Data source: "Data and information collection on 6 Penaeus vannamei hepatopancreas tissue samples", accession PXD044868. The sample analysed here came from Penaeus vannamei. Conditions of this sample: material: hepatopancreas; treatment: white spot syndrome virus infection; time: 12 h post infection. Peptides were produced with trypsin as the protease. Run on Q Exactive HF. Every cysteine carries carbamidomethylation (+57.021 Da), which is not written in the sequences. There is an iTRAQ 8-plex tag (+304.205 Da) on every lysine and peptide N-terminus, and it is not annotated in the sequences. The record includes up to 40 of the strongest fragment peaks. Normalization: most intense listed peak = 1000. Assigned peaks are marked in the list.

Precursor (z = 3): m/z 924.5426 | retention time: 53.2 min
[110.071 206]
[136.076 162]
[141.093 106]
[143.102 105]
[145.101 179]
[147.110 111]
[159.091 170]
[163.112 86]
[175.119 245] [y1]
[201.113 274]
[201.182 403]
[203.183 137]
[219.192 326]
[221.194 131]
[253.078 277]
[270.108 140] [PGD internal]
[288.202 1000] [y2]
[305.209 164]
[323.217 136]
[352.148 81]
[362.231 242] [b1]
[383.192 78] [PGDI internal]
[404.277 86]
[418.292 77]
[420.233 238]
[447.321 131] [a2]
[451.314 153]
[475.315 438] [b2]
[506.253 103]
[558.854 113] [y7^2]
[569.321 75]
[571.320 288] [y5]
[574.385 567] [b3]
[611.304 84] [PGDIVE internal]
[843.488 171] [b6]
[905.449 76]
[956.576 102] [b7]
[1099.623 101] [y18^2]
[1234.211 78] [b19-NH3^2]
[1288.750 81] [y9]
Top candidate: GIVPGDIVEISVGDKIPADLR - near certain, 99%
Formula: C110[13C]14H211N31[15N]2O37
Bonds covered: 10 of 20
Residues the ladder does not order: P4-D6, V8-V12, G13-D14, K15-I16, P17-D19